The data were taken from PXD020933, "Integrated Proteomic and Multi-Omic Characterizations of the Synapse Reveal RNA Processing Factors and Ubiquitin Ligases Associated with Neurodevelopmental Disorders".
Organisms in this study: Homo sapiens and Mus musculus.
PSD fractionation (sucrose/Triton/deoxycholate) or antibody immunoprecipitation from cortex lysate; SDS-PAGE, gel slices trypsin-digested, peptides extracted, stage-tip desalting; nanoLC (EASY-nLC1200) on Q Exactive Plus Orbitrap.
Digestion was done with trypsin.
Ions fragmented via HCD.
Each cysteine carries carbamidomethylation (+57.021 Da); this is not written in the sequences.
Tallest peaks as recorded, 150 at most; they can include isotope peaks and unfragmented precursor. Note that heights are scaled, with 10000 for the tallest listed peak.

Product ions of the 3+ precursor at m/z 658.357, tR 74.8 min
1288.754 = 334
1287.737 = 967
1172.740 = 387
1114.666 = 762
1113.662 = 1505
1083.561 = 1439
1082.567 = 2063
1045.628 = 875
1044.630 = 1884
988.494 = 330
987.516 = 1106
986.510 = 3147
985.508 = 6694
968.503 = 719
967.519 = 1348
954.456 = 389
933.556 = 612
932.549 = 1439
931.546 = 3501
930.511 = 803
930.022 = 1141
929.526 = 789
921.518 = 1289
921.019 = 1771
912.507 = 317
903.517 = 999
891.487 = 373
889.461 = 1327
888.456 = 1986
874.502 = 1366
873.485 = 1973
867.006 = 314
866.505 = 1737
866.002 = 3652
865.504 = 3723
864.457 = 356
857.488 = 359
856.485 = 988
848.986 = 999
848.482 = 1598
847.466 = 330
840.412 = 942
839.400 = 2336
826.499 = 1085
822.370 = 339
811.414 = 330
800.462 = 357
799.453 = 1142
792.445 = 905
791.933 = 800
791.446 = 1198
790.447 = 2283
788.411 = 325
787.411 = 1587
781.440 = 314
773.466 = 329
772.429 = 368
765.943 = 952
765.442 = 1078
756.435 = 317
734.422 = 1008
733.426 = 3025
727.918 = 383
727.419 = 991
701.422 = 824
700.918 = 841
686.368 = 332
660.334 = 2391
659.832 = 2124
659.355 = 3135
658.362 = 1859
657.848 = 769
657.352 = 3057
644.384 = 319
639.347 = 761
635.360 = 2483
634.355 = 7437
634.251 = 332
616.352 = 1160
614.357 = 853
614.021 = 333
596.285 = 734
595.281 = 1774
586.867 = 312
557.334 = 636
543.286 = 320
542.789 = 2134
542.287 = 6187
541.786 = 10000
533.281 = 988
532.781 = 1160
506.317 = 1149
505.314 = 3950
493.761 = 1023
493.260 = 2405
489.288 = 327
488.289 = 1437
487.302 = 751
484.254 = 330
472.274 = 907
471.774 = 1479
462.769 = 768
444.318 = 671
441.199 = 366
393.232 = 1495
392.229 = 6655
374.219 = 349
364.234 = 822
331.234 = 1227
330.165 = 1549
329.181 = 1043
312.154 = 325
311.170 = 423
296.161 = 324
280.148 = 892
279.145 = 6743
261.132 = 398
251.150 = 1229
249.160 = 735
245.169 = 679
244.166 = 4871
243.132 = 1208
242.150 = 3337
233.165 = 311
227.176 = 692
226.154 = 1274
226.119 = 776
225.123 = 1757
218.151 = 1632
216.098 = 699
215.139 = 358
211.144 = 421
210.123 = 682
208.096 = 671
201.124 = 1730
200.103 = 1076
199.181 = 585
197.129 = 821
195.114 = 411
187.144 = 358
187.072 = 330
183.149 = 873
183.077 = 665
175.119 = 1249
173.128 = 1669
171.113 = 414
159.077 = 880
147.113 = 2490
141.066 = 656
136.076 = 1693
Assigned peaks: 141.066 = internal GT-H2O, 147.113 = y1, 159.077 = internal GT, 195.114 = internal PP, 199.181 = internal II-CO, 215.139 = internal IE-CO, 225.123 = internal IE-H2O, 226.119 = internal QP, 226.154 = y2-H2O, 227.176 = internal II, 243.132 = internal IE, 244.166 = y2, 245.169 = y2 M+1, 251.150 = a2, 261.132 = b2-H2O, 279.145 = b2, 280.148 = b2 M+1, 296.161 = internal TPP, 364.234 = a3, 374.219 = b3-H2O, 392.229 = b3, 393.232 = b3 M+1, 484.254 = y9-H2O^2+, 487.302 = b4-H2O, 488.289 = y4, 489.288 = y4 M+1, 493.260 = y9^2+, 493.761 = y9^2+ M+1, 505.314 = b4, 506.317 = b4 M+1, 532.781 = y10-H2O^2+, 533.281 = y10-H2O^2+ M+1, 541.786 = y10^2+, 542.287 = y10^2+ M+1, 542.789 = y10^2+ M+2, 543.286 = y10^2+ M+3, 595.281 = internal PPTGNQ, 596.285 = internal PPTGNQ M+1, 616.352 = y5, 634.355 = b5, 635.360 = b5 M+1, 733.426 = b6, 734.422 = b6 M+1, 772.429 = b7-H2O, 787.411 = y7, 788.411 = y7 M+1, 790.447 = b7, 791.446 = b7 M+1, 792.445 = b7 M+2, 873.485 = b8-H2O, 888.456 = y8, 889.461 = y8 M+1, 891.487 = b8, 985.508 = y9, 986.510 = y9 M+1, 987.516 = y9 M+2, 1082.567 = y10
Likeliest peptide: [Formyl]-LHIIEVGTPPTGNQPFPK
Chance of being right: 85%
Mods: formylation on the N-terminus; Monoisotopic mass: 1972.0418 Da; Neutral mass: 1972.049 Da; Order not shown by the fragments: L1-H2, G12-N13, P15-F16